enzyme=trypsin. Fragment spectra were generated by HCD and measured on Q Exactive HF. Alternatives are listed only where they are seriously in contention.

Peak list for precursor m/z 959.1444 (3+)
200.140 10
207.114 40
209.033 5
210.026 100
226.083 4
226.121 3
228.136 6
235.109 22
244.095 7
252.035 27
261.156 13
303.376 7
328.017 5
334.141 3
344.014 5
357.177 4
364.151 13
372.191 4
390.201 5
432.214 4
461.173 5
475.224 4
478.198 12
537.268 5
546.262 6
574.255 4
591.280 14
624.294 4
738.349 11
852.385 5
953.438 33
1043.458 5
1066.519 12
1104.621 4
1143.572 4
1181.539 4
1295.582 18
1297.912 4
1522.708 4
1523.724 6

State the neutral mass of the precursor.
2874.411 Da; that is (m/z − 1.00728) times 3.

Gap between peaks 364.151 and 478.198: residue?
Subtraction gives 114.047, which matches the residue mass of asparagine (N) (114.043).

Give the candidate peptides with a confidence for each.
AYENLYTSLGKLNINDITNNSFENK
Assignment confidence: very high

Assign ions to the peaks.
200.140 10 internal NL-CO
207.114 40 a2
209.033 5 ?
210.026 100 ?
226.083 4 internal EN-H2O
226.121 3 ?
228.136 6 internal NL
235.109 22 b2
244.095 7 internal EN
252.035 27 ?
261.156 13 y2
303.376 7 ?
328.017 5 ?
334.141 3 ?
344.014 5 ?
357.177 4 internal ENL
364.151 13 b3
372.191 4 y3-H2O
390.201 5 y3
432.214 4 ?
461.173 5 b4-NH3
475.224 4 ?
478.198 12 b4
537.268 5 y4
546.262 6 ?
574.255 4 b5-NH3
591.280 14 b5
624.294 4 y5
738.349 11 y6
852.385 5 y7
953.438 33 y8
1043.458 5 ?
1066.519 12 y9
1104.621 4 ?
1143.572 4 ?
1181.539 4 y10
1295.582 18 y11
1297.912 4 ?
1522.708 4 y13
1523.724 6 y13 13C

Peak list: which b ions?
b2, b3, b4 and b5.